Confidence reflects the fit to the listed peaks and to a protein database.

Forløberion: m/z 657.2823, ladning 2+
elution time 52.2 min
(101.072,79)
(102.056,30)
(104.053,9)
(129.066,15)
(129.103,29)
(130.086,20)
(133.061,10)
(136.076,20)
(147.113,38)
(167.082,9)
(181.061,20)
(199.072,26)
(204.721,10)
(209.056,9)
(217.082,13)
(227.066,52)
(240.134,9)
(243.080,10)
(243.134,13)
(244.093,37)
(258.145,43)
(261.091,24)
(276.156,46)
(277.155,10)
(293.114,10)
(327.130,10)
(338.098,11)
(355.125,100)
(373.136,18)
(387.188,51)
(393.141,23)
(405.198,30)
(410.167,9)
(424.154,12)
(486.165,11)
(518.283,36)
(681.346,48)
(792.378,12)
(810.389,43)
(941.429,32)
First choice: EDQMEYLEEK (secure)
Mods: none; Monoisotopic mass: 1312.5493 Da; Mass error: +0.6 ppm; Explained intensity: 85%; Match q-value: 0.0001; Neutral mass: 1312.550 Da; Residues the ladder does not order: E1-Q3
Annotated peaks: y_1 +K 147.113 | y_2 +E 276.156 | y_3 +E 405.198 | y_4 +L 518.283 | y_5 +Y 681.346 | y_6 +E 810.389 | y_7 +M 941.429 | b_3 +EDQ 373.136 | y_1-H2O 129.103 | y_1-NH3 130.086 | y_2-H2O 258.145 | y_3-H2O 387.188 | y_6-H2O 792.378 | b_2-H2O 227.066 | b_3-H2O 355.125 | b_4-H2O 486.165 | a_1 102.056 | a_2 217.082 | ME-H2O internal 243.080 | LE internal 243.134 | DQ internal 244.093 | ME internal 261.091 | YL internal 277.155 | EY internal 293.114 | MEY internal 424.154 | Q immonium 101.072 | M immonium 104.053 | Y immonium 136.076

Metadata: The proteins underwent trypsin digestion. The measurements were made on Q Exactive.